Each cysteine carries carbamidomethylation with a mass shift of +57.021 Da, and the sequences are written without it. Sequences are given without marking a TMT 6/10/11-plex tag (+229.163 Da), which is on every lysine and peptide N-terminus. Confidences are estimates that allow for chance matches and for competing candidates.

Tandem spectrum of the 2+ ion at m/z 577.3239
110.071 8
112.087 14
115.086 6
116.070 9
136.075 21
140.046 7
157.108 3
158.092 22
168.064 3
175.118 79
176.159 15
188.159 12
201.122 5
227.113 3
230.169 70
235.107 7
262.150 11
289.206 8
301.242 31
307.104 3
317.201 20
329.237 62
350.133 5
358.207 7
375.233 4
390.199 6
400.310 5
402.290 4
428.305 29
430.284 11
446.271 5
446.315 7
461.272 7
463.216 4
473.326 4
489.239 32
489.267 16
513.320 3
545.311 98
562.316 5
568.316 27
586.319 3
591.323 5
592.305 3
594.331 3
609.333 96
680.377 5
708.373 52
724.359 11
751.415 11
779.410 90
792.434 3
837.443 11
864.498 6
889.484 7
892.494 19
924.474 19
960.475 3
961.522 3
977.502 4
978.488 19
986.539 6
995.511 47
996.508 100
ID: SLDYAISR (99%)
Theoretical neutral mass: 1152.6342 Da; Intensity explained: 60%; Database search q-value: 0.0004; Protein: CYRIA/CYRIB Rac1 binding domain-containing protein (NEMVEDRAFT_v1g242616, A7S3J0); Location: 939-946; Neutral mass: 1152.633 Da
Matched peaks:
110.071 8 unassigned
112.087 14 immonium R-NH3
115.086 6 unassigned
116.070 9 unassigned
136.075 21 immonium Y
140.046 7 unassigned
157.108 3 y1-H2O
158.092 22 y1-NH3
168.064 3 unassigned
175.118 79 y1
176.159 15 unassigned
188.159 12 unassigned
201.122 5 int. IS
227.113 3 unassigned
230.169 70 whole tag
235.107 7 int. YA
262.150 11 y2
289.206 8 a1
301.242 31 unassigned
307.104 3 unassigned
317.201 20 b1
329.237 62 unassigned
350.133 5 int. DYA
358.207 7 y3-NH3
375.233 4 y3
390.199 6 unassigned
400.310 5 unassigned
402.290 4 a2
428.305 29 unassigned
430.284 11 b2
446.271 5 y4
446.315 7 unassigned
461.272 7 unassigned
463.216 4 int. LDYA
473.326 4 unassigned
489.239 32 unassigned
489.267 16 unassigned
513.320 3 unassigned
545.311 98 b3
562.316 5 unassigned
568.316 27 p-H2O 2+
586.319 3 unassigned
591.323 5 y5-H2O
592.305 3 y5-NH3
594.331 3 unassigned
609.333 96 y5
680.377 5 a4
708.373 52 b4
724.359 11 y6
751.415 11 a5
779.410 90 b5
792.434 3 unassigned
837.443 11 y7
864.498 6 a6
889.484 7 unassigned
892.494 19 b6
924.474 19 unassigned
960.475 3 unassigned
961.522 3 b7-H2O
977.502 4 unassigned
978.488 19 unassigned
986.539 6 unassigned
995.511 47 unassigned
996.508 100 unassigned

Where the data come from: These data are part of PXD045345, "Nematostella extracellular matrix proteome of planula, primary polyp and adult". The sample was prepared from Nematostella vectensis. The protein sample was treated with trypsin for digestion. MS instrument: Q Exactive.